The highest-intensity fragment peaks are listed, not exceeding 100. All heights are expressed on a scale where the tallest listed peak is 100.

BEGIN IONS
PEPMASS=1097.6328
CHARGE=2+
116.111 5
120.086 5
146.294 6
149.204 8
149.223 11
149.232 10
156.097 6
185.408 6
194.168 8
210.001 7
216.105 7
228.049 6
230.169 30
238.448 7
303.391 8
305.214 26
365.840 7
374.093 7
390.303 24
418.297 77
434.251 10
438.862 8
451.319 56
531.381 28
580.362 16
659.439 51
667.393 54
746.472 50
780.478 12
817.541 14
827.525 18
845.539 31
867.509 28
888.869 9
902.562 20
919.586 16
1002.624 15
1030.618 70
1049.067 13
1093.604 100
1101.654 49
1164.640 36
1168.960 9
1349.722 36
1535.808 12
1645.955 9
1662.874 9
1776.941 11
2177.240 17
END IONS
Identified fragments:
- tag ion, 305.214
- a1, 390.303
- b1, 418.297
- y1, 451.319
- b2, 531.381
- y2, 580.362
- b3, 659.439
- y3, 667.393
- b4, 746.472
- y4, 780.478
- a5, 817.541
- b5-H2O, 827.525
- b5, 845.539
- y5, 867.509
- b6, 902.562
- a7, 1002.624
- b7, 1030.618
- y7, 1093.604
- b8, 1101.654
- y8, 1164.640
- y10, 1349.722
- y12, 1535.808
ID: (tmtpro)-LLQSVGQAPESISEK(tmtpro) (confidence 0.99)
Calculated monoisotopic mass: 2193.2502 Da
Mass error: +0.4 ppm
Intensity explained: 76%
Bond coverage: 13 of 14
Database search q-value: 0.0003
Organism: Mus musculus
Neutral mass: 2193.251 Da
Stretches of unproven order: P9-E10

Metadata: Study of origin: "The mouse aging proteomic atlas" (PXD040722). The biological source of the sample is Mus musculus. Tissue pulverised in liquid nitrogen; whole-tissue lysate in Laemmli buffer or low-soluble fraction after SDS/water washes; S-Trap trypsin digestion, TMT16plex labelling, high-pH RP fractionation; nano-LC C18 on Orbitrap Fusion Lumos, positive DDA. Experimental condition: strain: C57BL/6J; genotype: wild type; mixed in run: ages 6, 15, 24 and 30 months. The sample was digested using trypsin. Recorded on Orbitrap Fusion Lumos.